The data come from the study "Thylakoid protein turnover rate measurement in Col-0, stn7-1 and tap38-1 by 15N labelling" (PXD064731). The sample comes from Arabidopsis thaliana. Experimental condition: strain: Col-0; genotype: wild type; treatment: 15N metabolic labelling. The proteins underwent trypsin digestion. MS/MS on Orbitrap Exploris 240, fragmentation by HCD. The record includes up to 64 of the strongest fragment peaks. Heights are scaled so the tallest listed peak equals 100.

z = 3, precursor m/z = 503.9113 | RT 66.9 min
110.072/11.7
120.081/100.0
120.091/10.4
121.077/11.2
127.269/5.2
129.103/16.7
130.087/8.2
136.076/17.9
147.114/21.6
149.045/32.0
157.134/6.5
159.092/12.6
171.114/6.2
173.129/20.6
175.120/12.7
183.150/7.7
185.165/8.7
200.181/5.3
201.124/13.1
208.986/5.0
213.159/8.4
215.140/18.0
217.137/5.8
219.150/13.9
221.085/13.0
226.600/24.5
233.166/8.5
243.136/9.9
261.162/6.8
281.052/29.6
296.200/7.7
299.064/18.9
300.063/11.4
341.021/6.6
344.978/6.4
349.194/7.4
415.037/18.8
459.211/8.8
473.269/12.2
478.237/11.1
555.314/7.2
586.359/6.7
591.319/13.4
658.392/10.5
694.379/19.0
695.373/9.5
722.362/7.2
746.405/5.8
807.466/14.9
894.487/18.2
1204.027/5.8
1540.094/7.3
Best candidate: IETDLSEMIEAMK, 0.90
Monoisotopic mass: 1508.7102 Da
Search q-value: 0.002
Neutral mass: 1508.712 Da
Stretches of unproven order: I1-E2, T3-D4, L5-E7, A11-M12
Assignments:
m/z 129.103: y(1)-H2O
m/z 130.087: y(1)-NH3
m/z 147.114: y(1)
m/z 215.140: a(2)
m/z 243.136: b(2)
m/z 349.194: y(3)
m/z 459.211: b(4)
m/z 478.237: y(4)
m/z 591.319: y(5)
m/z 722.362: y(6)